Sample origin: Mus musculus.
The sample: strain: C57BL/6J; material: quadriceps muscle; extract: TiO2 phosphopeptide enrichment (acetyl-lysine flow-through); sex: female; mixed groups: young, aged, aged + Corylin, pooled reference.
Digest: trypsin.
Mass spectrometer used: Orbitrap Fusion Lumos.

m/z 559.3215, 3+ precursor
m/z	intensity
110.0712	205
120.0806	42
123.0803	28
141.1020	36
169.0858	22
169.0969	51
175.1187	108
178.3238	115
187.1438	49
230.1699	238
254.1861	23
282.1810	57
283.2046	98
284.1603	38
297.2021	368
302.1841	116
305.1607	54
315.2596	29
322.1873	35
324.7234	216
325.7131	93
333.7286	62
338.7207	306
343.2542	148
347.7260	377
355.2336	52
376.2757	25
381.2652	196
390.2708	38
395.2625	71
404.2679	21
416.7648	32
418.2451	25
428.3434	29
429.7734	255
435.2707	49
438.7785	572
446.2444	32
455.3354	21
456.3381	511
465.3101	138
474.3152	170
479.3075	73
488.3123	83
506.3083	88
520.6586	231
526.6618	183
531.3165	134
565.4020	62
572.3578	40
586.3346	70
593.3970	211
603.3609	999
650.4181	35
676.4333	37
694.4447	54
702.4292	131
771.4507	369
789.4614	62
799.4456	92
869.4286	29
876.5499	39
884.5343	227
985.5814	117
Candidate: [TMT6plex]-LLHTIS[Phospho]VPALFR
Assignment confidence: firm
PTMs: a TMT 6/10/11-plex tag on the N-terminus and phosphorylation on S6
Precursor error: +0.1 ppm
Matched intensity: 73%
Source protein: Biogenesis of lysosome-related organelles complex 1 subunit 4 (Bloc1s4, Q8VED2)
Protein positions: 172-183
Neutral mass: 1674.943 Da
Order taken from the database: none
Ions assigned: 175.1187 is y1 | 322.1873 is y2 | 435.2707 is y3 | 506.3083 is y4 | 603.3609 is y5 | 302.1841 is y5++ | 702.4292 is y6 | 869.4286 is y7 | 343.2542 is b1 | 456.3381 is b2 | 593.3970 is b3 | 297.2021 is b3++ | 694.4447 is b4 | 347.7260 is b4++ | 404.2679 is b5++ | 305.1607 is y2-NH3 | 418.2451 is y3-NH3 | 586.3346 is y5-NH3 | 771.4507 is y7-H3PO4 | 884.5343 is y8-H3PO4 | 985.5814 is y9-H3PO4 | 676.4333 is b4-H2O | 338.7207 is b4-H2O++ | 395.2625 is b5-H2O++ | 876.5499 is b6-H3PO4 | 438.7785 is b6-H3PO4++ | 488.3123 is b7-H3PO4++ | 572.3578 is b9-H3PO4++ | 315.2596 is a1 | 428.3434 is a2 | 565.4020 is a3 | 526.6618 is p-H3PO4+++ | 141.1020 is internal PA-CO | 169.0969 is internal PA | 282.1810 is internal PAL | 110.0712 is immonium H | 120.0806 is immonium F | 230.1699 is cleaved tag